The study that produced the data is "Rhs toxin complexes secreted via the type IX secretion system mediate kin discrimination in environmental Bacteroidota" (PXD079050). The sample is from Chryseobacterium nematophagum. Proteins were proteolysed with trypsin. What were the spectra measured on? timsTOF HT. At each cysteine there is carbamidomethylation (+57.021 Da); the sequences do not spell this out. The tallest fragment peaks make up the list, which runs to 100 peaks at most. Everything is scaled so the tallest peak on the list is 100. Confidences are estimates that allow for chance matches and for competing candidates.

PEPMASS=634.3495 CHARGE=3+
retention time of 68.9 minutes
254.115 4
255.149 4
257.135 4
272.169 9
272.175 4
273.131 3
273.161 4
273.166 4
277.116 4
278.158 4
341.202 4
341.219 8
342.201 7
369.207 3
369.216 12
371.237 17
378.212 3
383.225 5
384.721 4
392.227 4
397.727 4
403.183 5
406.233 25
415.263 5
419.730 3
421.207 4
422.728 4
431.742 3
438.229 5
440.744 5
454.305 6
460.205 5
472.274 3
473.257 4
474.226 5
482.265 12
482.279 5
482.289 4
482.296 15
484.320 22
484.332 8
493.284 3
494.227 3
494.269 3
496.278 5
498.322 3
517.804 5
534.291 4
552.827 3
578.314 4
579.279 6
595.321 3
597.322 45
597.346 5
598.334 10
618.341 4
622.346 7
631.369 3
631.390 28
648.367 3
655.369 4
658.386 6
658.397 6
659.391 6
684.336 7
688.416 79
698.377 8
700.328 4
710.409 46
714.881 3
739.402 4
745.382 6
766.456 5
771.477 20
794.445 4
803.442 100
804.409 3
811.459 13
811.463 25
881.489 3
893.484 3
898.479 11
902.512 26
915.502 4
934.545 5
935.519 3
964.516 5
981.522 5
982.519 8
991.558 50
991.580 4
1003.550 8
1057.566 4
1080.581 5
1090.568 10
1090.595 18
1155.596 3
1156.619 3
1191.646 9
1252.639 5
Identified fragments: 272.169 y2+ +PR, 371.237 y3+ +V, 484.320 y4+ +L, 631.390 y5+ +F, 688.416 y6+ +G, 803.442 y7+ +D, 902.512 y8+ +V, 1003.550 y9+ +T, 1090.595 y10+ +S, 1191.646 y11+ +T, 369.216 b4+, 482.296 b5+ +L, 597.322 b6+ +D, 710.409 b7+ +L, 811.459 b8+ +T, 898.479 b9+ +S, 255.149 y2-NH3+, 493.284 y9-H2O++, 893.484 y17-H2O++, 981.522 b10-H2O+, 1080.581 b11-H2O+, 1252.639 b13-H2O+, 341.219 a4+, 454.305 a5+, 342.201 ILD internal, 403.183 STVD internal
Top hit: PSAILDLTSTVDGFLVPR (confident)
Modified residues: none
Monoisotopic mass: 1900.0306 Da
Bond coverage: 13 of 17
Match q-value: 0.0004
Species: Chryseobacterium nematophagum